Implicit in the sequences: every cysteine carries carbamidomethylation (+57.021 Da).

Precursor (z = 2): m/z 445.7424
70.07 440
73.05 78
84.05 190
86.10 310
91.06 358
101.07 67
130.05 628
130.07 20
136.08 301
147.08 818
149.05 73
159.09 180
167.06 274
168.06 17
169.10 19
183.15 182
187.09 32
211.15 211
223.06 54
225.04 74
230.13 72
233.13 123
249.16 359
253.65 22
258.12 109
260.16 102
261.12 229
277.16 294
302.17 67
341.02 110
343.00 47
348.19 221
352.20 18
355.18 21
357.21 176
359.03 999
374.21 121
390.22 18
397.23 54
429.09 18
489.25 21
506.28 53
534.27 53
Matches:
1. YIAWPLQ (fairly high)
PTMs: none
Calculated mass: 889.4698 Da
Mass error: +0.5 ppm
Intensity explained: 63%
Bonds covered: 5 of 6
Protein's organism: Schistosoma japonicum
Measured neutral mass: 889.470 Da
Marked peaks: 70.07 [imm P] | 84.05 [imm Q-NH3] | 86.10 [imm L/I] | 101.07 [imm Q] | 130.05 [y1-NH3] | 136.08 [imm Y] | 147.08 [y1] | 159.09 [imm W] | 183.15 [internal PL-CO] | 211.15 [internal PL] | 230.13 [internal AW-CO] | 249.16 [a2] | 258.12 [internal AW] | 260.16 [y2] | 277.16 [b2] | 348.19 [b3] | 355.18 [internal AWP] | 357.21 [y3] | 397.23 [internal WPL] | 506.28 [a4] | 534.27 [b4]

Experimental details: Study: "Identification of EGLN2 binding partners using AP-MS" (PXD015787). The biological material was derived from Homo sapiens. The study seeks substrates of the prolyl hydroxylase EglN2 in triple negative breast cancer by trapping enzyme-substrate complexes with DMOG (plus hypoxia) treatment. GST-control or GST-EglN2 pull-downs from HIF-1α-depleted breast cancer cells, under normoxia or hypoxia + DMOG, were analysed by LC-MS/MS to find binding partners. Sample details: material: cell lysate GST pull-down; extract: GST affinity purification, tryptic peptides. Protease used: trypsin. For these measurements the instrument was Q Exactive and fragmentation was done by HCD.